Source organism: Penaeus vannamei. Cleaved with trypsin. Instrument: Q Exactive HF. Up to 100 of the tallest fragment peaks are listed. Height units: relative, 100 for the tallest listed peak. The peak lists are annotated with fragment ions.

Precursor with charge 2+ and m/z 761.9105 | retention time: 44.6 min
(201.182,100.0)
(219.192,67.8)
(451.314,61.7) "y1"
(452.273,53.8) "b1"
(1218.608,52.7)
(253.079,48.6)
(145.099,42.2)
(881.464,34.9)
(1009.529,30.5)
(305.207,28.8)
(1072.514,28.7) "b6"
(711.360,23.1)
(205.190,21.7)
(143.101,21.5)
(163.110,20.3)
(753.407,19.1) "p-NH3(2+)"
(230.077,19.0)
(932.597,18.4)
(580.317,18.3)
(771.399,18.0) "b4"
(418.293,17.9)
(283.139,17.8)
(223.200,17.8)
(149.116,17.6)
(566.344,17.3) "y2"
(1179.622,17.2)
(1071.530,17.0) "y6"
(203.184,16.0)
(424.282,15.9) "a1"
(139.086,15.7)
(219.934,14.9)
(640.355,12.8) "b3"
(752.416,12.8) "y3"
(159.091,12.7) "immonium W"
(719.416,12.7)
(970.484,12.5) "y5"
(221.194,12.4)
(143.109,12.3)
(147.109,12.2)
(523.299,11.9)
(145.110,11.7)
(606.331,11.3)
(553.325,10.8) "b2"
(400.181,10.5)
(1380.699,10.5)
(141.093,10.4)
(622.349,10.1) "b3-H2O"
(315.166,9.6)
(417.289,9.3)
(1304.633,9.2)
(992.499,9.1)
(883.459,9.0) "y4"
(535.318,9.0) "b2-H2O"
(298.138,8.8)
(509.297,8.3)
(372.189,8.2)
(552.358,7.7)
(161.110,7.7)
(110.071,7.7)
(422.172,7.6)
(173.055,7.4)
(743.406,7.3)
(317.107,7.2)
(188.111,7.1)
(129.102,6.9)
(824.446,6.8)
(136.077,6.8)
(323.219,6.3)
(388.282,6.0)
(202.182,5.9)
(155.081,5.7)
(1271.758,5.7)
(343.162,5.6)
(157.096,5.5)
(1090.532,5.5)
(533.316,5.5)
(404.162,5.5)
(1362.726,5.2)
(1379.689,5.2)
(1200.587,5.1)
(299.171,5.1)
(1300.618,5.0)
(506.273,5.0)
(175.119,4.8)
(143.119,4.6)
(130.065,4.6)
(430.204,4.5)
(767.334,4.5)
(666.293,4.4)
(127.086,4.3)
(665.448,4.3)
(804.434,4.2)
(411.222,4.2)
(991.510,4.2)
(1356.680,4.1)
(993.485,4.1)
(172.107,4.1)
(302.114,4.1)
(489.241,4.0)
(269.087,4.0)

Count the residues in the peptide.
The peptide has 7 residues.

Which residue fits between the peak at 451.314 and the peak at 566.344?
Observed 115.030, residue mass 115.027, matched to aspartate (D).

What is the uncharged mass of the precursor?
1521.806 Da, obtained as 2 × (m/z − 1.00728).

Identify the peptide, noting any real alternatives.
- (itraq8)-FTSMWDK(itraq8)	99%

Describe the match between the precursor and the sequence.
The error is -3.1 ppm relative to the theoretical m/z of 761.9128.

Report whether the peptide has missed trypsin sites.
No site was missed.

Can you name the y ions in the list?
y1, y2, y3, y4, y5 and y6.